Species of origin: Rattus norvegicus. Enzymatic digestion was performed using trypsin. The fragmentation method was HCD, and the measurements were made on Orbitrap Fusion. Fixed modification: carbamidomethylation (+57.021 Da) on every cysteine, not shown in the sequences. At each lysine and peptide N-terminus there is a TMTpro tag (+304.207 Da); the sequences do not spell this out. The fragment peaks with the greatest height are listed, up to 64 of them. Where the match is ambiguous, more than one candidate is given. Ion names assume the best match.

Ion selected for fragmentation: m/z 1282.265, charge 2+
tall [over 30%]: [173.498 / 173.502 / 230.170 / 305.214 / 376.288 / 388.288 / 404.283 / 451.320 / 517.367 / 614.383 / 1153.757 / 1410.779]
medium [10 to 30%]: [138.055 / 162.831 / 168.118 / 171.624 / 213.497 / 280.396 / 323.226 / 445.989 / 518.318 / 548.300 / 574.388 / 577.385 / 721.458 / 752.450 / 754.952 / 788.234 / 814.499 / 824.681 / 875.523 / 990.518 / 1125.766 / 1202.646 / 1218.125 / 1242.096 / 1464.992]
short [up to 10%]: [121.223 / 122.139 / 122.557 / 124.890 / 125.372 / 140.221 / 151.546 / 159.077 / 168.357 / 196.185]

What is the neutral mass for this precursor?
2562.515 Da, obtained as 2 × (m/z − 1.00728).

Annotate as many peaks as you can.
305.21 tag ion, 376.29 a1, 404.28 b1, 451.32 y1, 517.37 b2, 574.39 b3, 614.38 y2, 721.46 b4, 754.95 b8 2+, 814.50 y4, 875.52 b10 2+, 1125.77 a5, 1153.76 b5, 1410.78 y9

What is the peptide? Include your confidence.
1. VIGFKPEEIQTVYK [0.99]